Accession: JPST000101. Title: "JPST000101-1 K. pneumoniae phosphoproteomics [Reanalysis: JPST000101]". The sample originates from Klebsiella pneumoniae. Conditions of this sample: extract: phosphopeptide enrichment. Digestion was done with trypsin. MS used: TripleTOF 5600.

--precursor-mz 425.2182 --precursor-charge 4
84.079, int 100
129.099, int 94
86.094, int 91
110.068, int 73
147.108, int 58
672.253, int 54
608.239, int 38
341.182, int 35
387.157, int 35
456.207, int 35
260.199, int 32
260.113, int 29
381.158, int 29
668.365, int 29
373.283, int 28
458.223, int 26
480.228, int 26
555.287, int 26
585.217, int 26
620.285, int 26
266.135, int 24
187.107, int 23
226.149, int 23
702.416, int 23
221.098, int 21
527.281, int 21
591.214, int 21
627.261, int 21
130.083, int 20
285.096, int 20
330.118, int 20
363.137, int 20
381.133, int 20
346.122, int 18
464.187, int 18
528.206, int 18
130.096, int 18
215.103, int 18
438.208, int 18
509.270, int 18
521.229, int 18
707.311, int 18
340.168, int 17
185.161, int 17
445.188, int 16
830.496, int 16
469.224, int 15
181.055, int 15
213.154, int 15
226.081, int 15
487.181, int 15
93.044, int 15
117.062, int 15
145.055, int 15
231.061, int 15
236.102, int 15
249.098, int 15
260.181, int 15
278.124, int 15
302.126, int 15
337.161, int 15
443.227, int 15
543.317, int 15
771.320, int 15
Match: SGM[Oxidation]HQDVPKDDVIIK
Match probability: 0.90
Other contenders: none close
Modifications: oxidation on M3 | Chemical formula: C72H120N20O25S | Calculated mass: 1696.8454 Da | Share of listed intensity explained: 17% | Bonds covered: 6 of 14
Peak assignments: [(260.199, "y2 +IK"), (373.283, "y3 +I"), (702.416, "y6 +DDV"), (830.496, "y7 +K"), (672.253, "b6"), (771.320, "b7 +V"), (480.228, "b13³⁺"), (86.094, "Imm-L/I")]